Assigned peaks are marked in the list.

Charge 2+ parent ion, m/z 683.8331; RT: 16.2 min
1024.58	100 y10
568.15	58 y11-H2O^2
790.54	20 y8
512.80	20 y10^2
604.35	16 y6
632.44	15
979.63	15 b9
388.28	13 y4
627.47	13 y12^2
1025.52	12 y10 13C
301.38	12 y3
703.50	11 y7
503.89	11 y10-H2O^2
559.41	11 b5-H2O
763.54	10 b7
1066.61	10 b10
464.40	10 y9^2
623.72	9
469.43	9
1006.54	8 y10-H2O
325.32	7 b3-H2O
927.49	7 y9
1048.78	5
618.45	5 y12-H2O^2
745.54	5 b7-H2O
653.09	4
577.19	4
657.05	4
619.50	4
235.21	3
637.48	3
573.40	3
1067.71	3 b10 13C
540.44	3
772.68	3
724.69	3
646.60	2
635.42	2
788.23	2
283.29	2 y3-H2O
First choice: LTQPHSVSESPGK
Match probability: 99%
Modifications: none; Elemental formula: C58H95N17O21; Monoisotopic mass: 1365.6888 Da; Error: -27.2 ppm; Intensity explained: 83%; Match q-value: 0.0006; Source protein: Immunoglobulin lambda variable 6-57 (IGLV6-57, P01721); Protein's organism: Homo sapiens; Measured neutral mass: 1365.652 Da; Termini: one end was not made by the enzyme; Order taken from the database: T2-Q3, S8-E9, P11-K13

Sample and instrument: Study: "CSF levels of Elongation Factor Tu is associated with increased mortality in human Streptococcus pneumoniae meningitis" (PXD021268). The sample comes from Homo sapiens. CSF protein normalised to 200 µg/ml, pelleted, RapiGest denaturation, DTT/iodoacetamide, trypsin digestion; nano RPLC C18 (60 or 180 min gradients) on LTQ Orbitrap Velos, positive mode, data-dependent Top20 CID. Conditions of this sample: material: cerebrospinal fluid; clinical group: pneumococcal meningitis; time: hospital admission, before antibiotics. Digestion: trypsin. Fragmented by CID. The fragment scans are low resolution (about ±0.5 m/z).